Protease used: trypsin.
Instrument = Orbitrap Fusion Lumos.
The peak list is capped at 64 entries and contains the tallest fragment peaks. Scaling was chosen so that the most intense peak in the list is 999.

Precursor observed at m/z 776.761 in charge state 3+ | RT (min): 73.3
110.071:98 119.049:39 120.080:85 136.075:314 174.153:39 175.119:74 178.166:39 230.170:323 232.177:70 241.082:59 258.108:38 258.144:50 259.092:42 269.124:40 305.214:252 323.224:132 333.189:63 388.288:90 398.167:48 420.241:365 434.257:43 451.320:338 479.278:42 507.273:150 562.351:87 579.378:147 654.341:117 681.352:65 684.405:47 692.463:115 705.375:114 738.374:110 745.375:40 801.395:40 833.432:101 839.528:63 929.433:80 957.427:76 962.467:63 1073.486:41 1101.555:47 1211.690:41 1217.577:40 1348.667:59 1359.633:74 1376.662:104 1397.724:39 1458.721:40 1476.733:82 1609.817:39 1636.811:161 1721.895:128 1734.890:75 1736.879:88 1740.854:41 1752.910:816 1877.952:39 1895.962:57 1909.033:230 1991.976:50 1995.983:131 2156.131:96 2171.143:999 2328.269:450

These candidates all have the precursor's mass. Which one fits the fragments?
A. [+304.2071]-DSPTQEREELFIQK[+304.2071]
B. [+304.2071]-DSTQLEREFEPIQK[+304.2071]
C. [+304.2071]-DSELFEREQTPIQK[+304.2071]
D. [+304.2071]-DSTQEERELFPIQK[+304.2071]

Result: A, [+304.2071]-DSPTQEREELFIQK[+304.2071].

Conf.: 0.99
Peak annotations:
* 451.320 = y1
* 579.378 = y2
* 692.463 = y3
* 839.528 = y4
* 1909.033 = y13
* 420.241 = b1
* 507.273 = b2
* 705.375 = b4
* 833.432 = b5
* 962.467 = b6
* 1376.662 = b9
* 745.375 = b10^2
* 1636.811 = b11
* 1877.952 = b13
* 562.351 = y2-NH3
* 1101.555 = b7-NH3
* 1359.633 = b9-NH3
* 479.278 = a2
* 1348.667 = a9
* 2328.269 = parent
* 120.080 = immonium F
* 305.214 = cleaved tag